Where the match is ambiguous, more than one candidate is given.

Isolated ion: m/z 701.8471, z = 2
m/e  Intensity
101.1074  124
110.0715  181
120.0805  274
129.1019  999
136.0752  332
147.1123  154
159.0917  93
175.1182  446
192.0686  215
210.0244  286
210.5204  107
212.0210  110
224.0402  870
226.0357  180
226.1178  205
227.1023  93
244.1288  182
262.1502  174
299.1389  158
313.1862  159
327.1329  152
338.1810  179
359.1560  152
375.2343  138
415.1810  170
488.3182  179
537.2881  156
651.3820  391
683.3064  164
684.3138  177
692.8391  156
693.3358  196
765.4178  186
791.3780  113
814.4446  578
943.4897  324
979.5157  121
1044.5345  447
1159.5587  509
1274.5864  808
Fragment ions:
  101.1074 a(1)
  136.0752 Imm-Y
  175.1182 y(1)
  226.1178 b(2)-H2O
  227.1023 b(2)-NH3
  244.1288 b(2)
  262.1502 y(2)
  299.1389 int YY-CO
  327.1329 int YY
  359.1560 b(3)
  375.2343 y(3)
  488.3182 y(4)
  651.3820 y(5)
  692.8391 precursor-H2O 2+
  693.3358 precursor-NH3 2+
  814.4446 y(6)
  943.4897 y(7)
  1044.5345 y(8)
  1159.5587 y(9)
  1274.5864 y(10)
Ranking: {"KDDTEYYLLSR": "99%"}
Mods: none; Formula: C62H95N15O22; Monoisotopic mass: 1401.6776 Da; Precursor mass error: +1.5 ppm; Share of listed intensity explained: 54%; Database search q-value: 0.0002; Order taken from the database: none

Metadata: Digestion of the proteins employed trypsin. The instrument used was Q Exactive HF.